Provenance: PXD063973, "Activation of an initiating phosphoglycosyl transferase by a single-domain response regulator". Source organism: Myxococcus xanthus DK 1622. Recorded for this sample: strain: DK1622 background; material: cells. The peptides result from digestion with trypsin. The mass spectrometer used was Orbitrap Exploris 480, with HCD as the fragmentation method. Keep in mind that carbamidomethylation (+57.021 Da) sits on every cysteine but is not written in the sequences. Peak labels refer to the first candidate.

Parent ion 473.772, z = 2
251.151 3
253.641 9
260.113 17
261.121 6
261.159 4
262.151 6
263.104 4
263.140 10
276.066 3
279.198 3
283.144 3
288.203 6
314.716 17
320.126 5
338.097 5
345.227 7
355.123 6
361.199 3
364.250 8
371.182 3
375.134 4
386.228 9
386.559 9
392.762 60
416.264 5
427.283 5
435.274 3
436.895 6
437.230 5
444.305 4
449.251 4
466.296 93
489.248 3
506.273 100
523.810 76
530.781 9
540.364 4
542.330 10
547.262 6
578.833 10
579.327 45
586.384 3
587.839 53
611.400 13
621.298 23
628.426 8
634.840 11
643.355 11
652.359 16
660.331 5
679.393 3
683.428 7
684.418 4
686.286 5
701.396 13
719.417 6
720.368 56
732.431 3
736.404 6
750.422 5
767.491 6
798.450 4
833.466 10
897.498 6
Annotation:
506.273 → y(4)+
720.368 → y(6)+
621.298 → y(5)+
701.396 → b(6)+
833.466 → y(7)+
253.641 → y(4)++
489.248 → y(4)-NH3+
Peptide call: LLVDPYAR (secure, 99%)
PTMs: none
Molecular formula: C44H71N11O12
Theoretical neutral mass: 945.5284 Da
Share of listed intensity explained: 24%
Cleavages seen: 5 of 7
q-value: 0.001
From protein: Glycogen debranching enzyme GlgX (glgX, Q1DC37)
Residues whose order the peaks leave open: P5-Y6, A7-R8